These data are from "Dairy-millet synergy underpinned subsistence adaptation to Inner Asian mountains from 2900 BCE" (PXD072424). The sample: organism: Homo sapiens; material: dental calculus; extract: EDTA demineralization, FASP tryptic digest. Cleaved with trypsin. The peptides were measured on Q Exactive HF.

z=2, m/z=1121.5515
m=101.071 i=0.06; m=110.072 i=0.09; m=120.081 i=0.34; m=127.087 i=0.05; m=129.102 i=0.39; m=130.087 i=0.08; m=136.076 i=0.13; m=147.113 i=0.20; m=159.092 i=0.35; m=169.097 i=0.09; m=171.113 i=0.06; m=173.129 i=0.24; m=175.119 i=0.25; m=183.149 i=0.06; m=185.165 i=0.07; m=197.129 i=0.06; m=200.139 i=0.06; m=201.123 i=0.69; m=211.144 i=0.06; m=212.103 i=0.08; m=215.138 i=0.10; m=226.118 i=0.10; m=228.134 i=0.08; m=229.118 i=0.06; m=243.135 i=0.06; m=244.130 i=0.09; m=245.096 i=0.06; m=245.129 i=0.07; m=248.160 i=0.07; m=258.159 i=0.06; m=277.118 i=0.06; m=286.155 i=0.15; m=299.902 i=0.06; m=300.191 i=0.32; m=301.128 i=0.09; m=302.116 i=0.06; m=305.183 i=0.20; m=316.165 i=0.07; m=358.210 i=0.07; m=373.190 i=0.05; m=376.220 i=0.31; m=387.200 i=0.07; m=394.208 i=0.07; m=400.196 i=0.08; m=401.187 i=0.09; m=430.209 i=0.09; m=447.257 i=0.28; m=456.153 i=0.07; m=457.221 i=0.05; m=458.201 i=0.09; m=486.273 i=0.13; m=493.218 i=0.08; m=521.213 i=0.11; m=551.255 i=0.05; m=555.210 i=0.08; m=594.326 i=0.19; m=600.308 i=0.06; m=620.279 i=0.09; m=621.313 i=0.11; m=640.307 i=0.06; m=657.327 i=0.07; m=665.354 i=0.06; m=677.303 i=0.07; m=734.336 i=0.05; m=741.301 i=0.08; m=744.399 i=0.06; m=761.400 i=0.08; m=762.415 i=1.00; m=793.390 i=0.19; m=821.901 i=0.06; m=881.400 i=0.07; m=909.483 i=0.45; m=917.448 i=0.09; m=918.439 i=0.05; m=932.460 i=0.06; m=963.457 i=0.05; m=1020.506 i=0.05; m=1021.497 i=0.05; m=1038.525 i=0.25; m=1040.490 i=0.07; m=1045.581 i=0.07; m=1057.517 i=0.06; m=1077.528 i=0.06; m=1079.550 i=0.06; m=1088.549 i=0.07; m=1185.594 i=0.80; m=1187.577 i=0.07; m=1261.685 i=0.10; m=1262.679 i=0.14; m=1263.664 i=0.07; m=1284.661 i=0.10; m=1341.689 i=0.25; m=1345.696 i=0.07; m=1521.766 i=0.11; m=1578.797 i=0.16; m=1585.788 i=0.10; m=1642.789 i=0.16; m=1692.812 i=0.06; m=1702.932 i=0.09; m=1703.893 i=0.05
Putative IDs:
  TVVWNGPM(+15.99)GVFEFPAFAAGTK - very high
Mods: oxidation on M8
Molecular formula: C106H152N24O28S
Calculated monoisotopic mass: 2241.0929 Da
Error: -2.0 ppm
Cleavages seen: 17 of 20
Observed mass: 2241.088 Da
Order not fixed by the main ion series: T1-V2, P7-M8, P14-A15
Annotated peaks: imm(F) 120.081; y1-18 129.102; y1-17 130.087; y1 147.113; imm(W) 159.092; PA internal 169.097; a2 173.129; b2 201.123; PM(+15.99) internal 245.096; FP internal 245.129; y2 248.160; VW-28 internal 258.159; FE internal 277.118; VW internal 286.155; b3 300.191; WN internal 301.128; GPM(+15.99) internal 302.116; y3 305.183; FPA internal 316.165; y4-18 358.210; y4 376.220; PAFA internal 387.200; VWN internal 400.196; PM(+15.99)GV internal 401.187; y5 447.257; VWNG internal 457.221; b4 486.273; y6 594.326; b5 600.308; b6-17 640.307; y8-18 744.399; y8 762.415; y15^2 793.390; y16^2 821.901; y9 909.483; y18-17^2 963.457; y10-18 1020.506; y19^2 1021.497; y10 1038.525; b10-17 1040.490; b10 1057.517; y11 1185.594; y12 1284.661; y13 1341.689; y15-64 1521.766; y16-64 1578.797; y15 1585.788; y16 1642.789